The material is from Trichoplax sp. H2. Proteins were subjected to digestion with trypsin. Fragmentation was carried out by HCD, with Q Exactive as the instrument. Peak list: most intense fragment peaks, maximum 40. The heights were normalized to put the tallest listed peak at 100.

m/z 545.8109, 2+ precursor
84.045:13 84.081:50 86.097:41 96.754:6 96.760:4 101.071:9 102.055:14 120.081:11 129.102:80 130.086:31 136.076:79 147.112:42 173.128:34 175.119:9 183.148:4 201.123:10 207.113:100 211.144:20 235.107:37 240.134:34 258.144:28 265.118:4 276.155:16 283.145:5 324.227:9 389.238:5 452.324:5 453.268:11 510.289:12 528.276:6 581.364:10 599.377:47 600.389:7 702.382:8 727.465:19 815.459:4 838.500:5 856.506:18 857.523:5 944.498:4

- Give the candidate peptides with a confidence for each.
  - AYEKPLIEK - 99%

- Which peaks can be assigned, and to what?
  imm(E-H2O): 84.045
imm(K-NH3): 84.081
imm(L/I): 86.097
imm(E): 102.055
y1-H2O+: 129.102
y1-NH3+: 130.086
imm(Y): 136.076
y1+: 147.112
internal PL-CO: 183.148
a2+: 207.113
internal PL: 211.144
b2+: 235.107
y2-H2O+: 258.144
y2+: 276.155
internal PLI: 324.227
y3+: 389.238
internal KPLI: 452.324
internal PLIE: 453.268
y8++: 510.289
y5-H2O+: 581.364
y5+: 599.377
b6+: 702.382
y6+: 727.465
b7+: 815.459
y7-H2O+: 838.500
y7+: 856.506
b8+: 944.498

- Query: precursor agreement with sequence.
  The calculated m/z comes out at 545.8108, for an error of +0.2 ppm.

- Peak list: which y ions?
  y1, y2, y3, y5, y6, y7 and y8.

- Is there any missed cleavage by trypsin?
  It has none.